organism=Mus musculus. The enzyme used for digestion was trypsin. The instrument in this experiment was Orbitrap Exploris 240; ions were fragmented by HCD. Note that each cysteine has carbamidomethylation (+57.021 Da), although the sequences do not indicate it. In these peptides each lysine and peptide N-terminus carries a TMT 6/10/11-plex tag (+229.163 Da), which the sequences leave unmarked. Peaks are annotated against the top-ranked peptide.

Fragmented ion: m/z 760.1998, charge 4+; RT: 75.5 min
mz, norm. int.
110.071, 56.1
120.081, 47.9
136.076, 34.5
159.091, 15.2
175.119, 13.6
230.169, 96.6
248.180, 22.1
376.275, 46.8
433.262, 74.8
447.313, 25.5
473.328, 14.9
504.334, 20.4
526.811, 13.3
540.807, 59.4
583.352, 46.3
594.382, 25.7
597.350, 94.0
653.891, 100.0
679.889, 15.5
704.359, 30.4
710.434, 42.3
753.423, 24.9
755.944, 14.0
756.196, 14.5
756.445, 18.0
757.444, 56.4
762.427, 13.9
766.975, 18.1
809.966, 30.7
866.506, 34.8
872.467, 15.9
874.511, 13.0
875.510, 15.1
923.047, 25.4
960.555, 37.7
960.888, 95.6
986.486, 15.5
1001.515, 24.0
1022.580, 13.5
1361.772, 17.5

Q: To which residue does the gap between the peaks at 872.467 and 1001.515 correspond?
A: The observed gap, 129.048, agrees with the residue mass of glutamate (E), 129.043.

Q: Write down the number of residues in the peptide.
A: Length: 17 residues.

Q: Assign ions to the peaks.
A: 376.275: y1+; 447.313: y2+; 594.382: y3+; 757.444: y4+; 872.467: y5+; 1001.515: y6+; 679.889: y7++; 753.423: y8++; 809.966: y9++; 866.506: y10++; 923.047: y11++; 433.262: b3++; 540.807: b5++; 597.350: b6++; 653.891: b7++; 710.434: b8++; 766.975: b9++; 755.944: parent-NH3++++; 120.081: imm F; 136.076: imm Y; 230.169: tag ion; 756.196: parent-NH3++++ iso1; 756.445: parent-NH3++++ iso2

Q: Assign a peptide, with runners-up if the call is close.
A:
#1 YKDTNLLILFKEDYFAK (secure, 99%)

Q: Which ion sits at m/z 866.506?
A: Assignment for m/z 866.506: y10++, i.e. the last 10 residues (ILFKEDYFAK), charge 2+.

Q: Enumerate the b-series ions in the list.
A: b3, b5, b6, b7, b8 and b9.

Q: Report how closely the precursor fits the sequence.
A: Calculation gives m/z 760.2001, hence an error of -0.3 ppm.